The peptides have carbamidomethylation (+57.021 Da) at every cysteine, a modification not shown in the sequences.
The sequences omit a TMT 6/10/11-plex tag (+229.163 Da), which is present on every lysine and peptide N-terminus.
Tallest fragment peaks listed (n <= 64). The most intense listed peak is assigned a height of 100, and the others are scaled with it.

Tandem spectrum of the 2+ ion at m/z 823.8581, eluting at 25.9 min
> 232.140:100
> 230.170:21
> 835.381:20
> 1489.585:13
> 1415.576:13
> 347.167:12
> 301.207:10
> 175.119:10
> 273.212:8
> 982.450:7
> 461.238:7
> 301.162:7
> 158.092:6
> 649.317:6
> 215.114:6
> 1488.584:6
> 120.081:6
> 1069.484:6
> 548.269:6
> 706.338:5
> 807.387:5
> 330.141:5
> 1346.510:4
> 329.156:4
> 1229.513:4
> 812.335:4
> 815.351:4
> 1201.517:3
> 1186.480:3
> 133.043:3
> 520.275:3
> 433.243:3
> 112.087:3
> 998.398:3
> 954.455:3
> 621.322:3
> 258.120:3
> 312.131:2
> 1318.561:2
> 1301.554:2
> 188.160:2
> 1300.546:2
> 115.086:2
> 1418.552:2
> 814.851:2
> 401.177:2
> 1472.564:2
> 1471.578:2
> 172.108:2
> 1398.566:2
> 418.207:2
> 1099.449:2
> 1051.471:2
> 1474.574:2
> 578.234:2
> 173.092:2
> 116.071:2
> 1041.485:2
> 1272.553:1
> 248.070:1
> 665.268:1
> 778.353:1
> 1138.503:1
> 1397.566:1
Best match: ACSTGEFSCAN(deam)GR (0.99)
Mods: deamidation on N11; Molecular formula: C62[13C]4H104N19[15N]O25S2; Calculated mass: 1645.7027 Da; Matched intensity: 86%; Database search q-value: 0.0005; Organism: Mus musculus; Order not shown by the fragments: none
Ions assigned:
  175.119 y_1 +R
  232.140 y_2 +G
  347.167 y_3 +N(deam)
  418.207 y_4 +A
  578.234 y_5 +C
  665.268 y_6 +S
  812.335 y_7 +F
  998.398 y_9 +GE
  1099.449 y_10 +T
  1186.480 y_11 +S
  1346.510 y_12 +C
  301.207 b_1 +A
  461.238 b_2 +C
  548.269 b_3 +S
  649.317 b_4 +T
  706.338 b_5 +G
  835.381 b_6 +E
  982.450 b_7 +F
  1069.484 b_8 +S
  1229.513 b_9 +C
  1300.546 b_10 +A
  1415.576 b_11 +N(deam)
  158.092 y_1-17
  215.114 y_2-17
  329.156 y_3-18
  330.141 y_3-17
  401.177 y_4-17
  1051.471 b_8-18
  1397.566 b_11-18
  273.212 a_1
  433.243 a_2
  520.275 a_3
  621.322 a_4
  807.387 a_6
  954.455 a_7
  1041.485 a_8
  1201.517 a_9
  1272.553 a_10
  814.851 p-18^2
  815.351 p-17^2
  248.070 internal CS
  112.087 imm. R-17
  120.081 imm. F
  133.043 imm. C(cam)
  230.170 cleaved tag
  1301.554 b_10 M+1
  1398.566 b_11-18 M+1

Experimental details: The sample is from Mus musculus. The sample: strain: C57BL/6N; sex: male and female mixed in TMT set. The sample was digested using trypsin. These are HCD spectra acquired on Orbitrap Exploris 240.